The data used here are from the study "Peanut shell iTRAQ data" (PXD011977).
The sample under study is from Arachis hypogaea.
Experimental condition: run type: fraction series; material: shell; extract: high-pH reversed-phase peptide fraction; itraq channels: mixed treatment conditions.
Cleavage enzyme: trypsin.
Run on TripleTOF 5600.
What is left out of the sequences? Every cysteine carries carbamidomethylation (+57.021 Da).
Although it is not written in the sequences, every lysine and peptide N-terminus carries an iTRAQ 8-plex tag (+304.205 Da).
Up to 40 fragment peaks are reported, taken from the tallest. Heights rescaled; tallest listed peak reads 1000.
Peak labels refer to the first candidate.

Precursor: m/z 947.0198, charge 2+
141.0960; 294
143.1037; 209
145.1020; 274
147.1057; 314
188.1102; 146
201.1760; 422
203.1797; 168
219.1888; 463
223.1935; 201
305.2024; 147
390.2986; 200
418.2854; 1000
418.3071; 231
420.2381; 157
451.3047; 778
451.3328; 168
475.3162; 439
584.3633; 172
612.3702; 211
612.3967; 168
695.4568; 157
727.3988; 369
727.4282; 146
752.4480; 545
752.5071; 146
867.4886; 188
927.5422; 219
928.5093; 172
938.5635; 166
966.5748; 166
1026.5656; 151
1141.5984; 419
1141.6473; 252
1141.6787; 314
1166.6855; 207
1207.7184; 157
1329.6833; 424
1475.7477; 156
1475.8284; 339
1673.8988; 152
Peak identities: y5 (867.49) | y6 (966.57) | y8 (1166.69) | b2 (475.32) | b3 (612.37) | b4 (727.40) | b8 (1141.60) | b10 (1329.68) | a1 (390.30)
Proposed sequence: LGHDTVVDGMIK (99%)
Theoretical neutral mass: 1892.0651 Da
Share of listed intensity explained: 24%
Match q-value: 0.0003
From protein: Acetoacetyl-coenzyme A thiolase (ACAT, A0A0R4UZT6)
Residues: 144-155
Precursor neutral mass: 1892.025 Da